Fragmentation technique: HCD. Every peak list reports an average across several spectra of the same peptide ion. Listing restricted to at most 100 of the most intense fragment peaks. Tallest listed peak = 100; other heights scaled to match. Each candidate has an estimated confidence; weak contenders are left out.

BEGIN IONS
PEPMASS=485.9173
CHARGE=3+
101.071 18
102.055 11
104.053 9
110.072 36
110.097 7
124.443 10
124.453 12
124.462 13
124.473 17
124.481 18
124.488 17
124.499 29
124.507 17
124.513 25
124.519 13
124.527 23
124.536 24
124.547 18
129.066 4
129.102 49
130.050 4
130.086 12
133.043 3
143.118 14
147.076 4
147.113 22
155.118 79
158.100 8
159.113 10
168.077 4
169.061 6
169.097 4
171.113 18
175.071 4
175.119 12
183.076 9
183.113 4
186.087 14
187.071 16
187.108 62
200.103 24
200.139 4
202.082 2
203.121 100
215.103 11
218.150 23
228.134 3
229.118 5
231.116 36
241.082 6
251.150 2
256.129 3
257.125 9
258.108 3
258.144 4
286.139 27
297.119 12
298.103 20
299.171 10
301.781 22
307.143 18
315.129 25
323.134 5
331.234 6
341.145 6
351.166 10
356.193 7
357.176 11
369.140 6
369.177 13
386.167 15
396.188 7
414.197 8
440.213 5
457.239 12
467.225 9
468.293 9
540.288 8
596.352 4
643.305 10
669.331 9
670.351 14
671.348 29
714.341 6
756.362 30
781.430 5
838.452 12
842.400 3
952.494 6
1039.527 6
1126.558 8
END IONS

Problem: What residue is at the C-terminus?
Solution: That is lysine (K).

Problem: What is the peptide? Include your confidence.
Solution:
1. VMVSSNGGQQHIAK [99%]

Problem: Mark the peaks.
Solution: 147.11 y1; 218.15 y2; 331.23 y3; 468.29 y4; 596.35 y5; 781.43 y7; 838.45 y8; 952.49 y9; 1039.53 y10; 1126.56 y11; 231.12 b2; 129.10 y1-H2O; 130.09 y1-NH3; 200.14 y2-H2O; 203.12 a2; 101.07 immonium Q; 104.05 immonium M; 110.07 immonium H

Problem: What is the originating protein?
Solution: Tol-Pal system protein TolB (tolB, P0A855), residues 347 to 360.

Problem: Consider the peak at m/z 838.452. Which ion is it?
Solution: At m/z 838.452 the ion is y8, which denotes the last 8 residues (GGQQHIAK), charge 1+.

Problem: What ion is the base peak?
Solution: mz=203.121; ion=a2; description=the first 2 residues (VM), charge 1+, minus CO

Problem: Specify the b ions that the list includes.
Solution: b2.